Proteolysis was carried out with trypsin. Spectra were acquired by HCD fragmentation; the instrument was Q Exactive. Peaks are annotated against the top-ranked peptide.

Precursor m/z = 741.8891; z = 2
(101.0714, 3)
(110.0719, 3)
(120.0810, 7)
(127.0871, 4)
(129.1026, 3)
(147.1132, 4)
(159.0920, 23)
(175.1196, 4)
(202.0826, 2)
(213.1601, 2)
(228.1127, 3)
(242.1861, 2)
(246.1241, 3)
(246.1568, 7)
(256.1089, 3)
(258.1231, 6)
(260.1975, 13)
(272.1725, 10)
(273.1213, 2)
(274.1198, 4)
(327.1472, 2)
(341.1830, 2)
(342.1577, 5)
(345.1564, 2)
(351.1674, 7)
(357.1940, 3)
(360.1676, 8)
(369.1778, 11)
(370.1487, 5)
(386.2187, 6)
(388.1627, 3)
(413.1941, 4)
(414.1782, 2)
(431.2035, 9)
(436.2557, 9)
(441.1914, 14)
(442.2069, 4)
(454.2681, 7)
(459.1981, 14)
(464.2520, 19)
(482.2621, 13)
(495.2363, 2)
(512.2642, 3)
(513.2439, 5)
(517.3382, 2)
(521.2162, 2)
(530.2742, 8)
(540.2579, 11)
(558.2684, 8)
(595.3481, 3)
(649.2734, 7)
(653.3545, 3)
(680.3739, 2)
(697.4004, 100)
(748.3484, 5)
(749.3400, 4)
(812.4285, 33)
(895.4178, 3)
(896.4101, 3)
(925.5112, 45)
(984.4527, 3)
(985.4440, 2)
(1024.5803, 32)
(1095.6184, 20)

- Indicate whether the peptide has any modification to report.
  No, there is none to report.

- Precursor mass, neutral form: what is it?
  Take the m/z, subtract 1.00728, multiply what remains by 2, and you get 1481.764 Da.

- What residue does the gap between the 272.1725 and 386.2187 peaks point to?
  A gap of 114.0462 fits asparagine (N), residue mass 114.0429.

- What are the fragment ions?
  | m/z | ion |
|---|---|
| 175.12 | y1 +R |
| 272.17 | y2 +P |
| 386.22 | y3 +N |
| 697.40 | y6 +PTI |
| 812.43 | y7 +D |
| 925.51 | y8 +I |
| 1024.58 | y9 +V |
| 1095.62 | y10 +A |
| 202.08 | b3 +GGS |
| 388.16 | b4 +W |
| 459.20 | b5 +A |
| 558.27 | b6 +V |
| 680.37 | y6-NH3 |
| 370.15 | b4-H2O |
| 441.19 | b5-H2O |
| 540.26 | b6-H2O |
| 360.17 | a4 |
| 431.20 | a5 |
| 530.27 | a6 |
| 213.16 | internal VI |
| 246.12 | internal SW-CO |
| 256.11 | internal SW-H2O |
| 258.12 | internal WA |
| 274.12 | internal SW |
| 327.15 | internal SWA-H2O |
| 345.16 | internal SWA |
| 357.19 | internal WAV |
| 159.09 | imm W |

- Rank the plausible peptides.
  GGSWAVIDPTINPR 0.99

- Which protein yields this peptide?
  Acetyl-CoA carboxylase (ACAC, P11029, Gallus gallus), residues 2067 to 2080 (shared; other genes: 1).